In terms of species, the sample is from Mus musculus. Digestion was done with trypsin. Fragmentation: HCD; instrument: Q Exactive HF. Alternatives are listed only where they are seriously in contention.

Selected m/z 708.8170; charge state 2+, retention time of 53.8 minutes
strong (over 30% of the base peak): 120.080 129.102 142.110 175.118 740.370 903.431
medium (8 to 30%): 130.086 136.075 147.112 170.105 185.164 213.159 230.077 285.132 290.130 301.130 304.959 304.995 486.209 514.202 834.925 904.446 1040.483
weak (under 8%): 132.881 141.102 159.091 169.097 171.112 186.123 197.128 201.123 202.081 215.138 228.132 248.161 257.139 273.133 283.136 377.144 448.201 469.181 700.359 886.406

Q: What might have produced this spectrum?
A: NDFHYPSYFAR
ID confidence: 0.99
Competing matches: none in contention

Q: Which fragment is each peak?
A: y6 = 740.37, y7 = 903.43, imm. F = 120.08, y1 = 175.12, imm. Y = 136.08, int FH = 285.13, y8 = 1040.48, b2 = 230.08, b4 = 514.20, int HY = 301.13, a4 = 486.21, b3 = 377.14, int FH-CO = 257.14, int HY-CO = 273.13, y7-NH3 = 886.41, a2 = 202.08

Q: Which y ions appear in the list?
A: y1, y6, y7 and y8.

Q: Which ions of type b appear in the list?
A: b2, b3 and b4.

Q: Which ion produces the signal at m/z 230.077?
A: m/z 230.077 is assigned as b2, that is, the first 2 residues (ND), charge 1+.

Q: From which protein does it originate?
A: Galactosylceramide sulfotransferase (Gal3st1, Q9JHE4), residues 113 to 123.